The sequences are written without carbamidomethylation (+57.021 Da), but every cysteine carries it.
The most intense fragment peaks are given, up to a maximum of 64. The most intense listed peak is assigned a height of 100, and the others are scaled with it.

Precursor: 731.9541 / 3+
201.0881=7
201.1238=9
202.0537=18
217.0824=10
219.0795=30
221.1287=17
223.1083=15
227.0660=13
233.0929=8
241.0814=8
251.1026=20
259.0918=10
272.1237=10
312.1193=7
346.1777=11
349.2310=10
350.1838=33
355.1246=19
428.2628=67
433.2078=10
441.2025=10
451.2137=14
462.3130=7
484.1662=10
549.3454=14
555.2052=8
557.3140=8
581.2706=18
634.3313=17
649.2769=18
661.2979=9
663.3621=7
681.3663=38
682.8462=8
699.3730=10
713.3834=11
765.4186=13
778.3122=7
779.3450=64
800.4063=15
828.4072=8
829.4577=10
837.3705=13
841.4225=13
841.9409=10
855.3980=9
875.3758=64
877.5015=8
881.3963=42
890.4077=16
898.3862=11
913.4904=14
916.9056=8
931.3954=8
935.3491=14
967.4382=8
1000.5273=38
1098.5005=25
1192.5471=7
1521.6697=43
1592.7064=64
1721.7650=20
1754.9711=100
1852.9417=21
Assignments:
  428.26 y4
  779.35 y7 +PSS[Phospho]
  967.44 y9 +ST
  581.27 y11 2+ +PP
  219.08 b2 +AM[Oxidation]
  681.37 y7-H3PO4
  935.35 b8-H3PO4
Candidates, best first:
* AM[Oxidation]VS[Phospho]PFHS[Phospho]PPSTPSS[Phospho]PGVR, likely
* AM[Oxidation]VS[Phospho]PFHS[Phospho]PPSTPS[Phospho]SPGVR, unlikely
The fragments leave the site open.
Measured neutral mass: 2192.840 Da

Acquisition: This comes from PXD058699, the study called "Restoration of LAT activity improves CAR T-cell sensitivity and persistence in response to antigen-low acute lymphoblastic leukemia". The sample derives from Homo sapiens. Digestion was done with trypsin. Mass spectrometer: Q Exactive HF-X. Peaks come from MaxQuant's processed lists, in which most multiply charged fragments are given as 1+.